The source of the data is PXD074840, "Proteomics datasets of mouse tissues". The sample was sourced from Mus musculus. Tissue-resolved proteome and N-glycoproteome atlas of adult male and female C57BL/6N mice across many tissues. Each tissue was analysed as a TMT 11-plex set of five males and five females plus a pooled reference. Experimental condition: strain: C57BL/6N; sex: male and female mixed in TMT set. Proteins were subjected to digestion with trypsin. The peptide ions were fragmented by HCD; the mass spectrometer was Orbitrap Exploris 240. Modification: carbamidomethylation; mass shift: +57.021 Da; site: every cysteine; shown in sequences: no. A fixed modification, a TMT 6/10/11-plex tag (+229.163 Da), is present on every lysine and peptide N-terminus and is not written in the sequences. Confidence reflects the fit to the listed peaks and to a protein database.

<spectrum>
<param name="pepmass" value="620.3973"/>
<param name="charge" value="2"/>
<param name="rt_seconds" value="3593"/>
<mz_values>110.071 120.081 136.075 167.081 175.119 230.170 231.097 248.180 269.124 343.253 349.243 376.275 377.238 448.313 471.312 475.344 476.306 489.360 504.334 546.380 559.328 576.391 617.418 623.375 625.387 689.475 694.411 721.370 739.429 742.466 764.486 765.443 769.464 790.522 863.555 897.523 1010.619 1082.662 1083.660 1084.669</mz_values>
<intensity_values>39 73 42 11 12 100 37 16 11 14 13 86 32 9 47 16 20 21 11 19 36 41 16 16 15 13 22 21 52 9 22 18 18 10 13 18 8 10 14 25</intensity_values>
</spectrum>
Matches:
1. FVFAAVK (99%)
Bonds covered: 6 of 6; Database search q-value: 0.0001; Precursor neutral mass: 1238.780 Da; Stretches of unproven order: none
Fragment matches: 120.081 [imm F] | 230.170 [intact tag] | 349.243 [a1] | 376.275 [y1] | 377.238 [b1] | 448.313 [a2] | 475.344 [y2] | 476.306 [b2] | 546.380 [y3] | 617.418 [y4] | 623.375 [b3] | 694.411 [b4] | 764.486 [y5] | 765.443 [b5] | 863.555 [y6]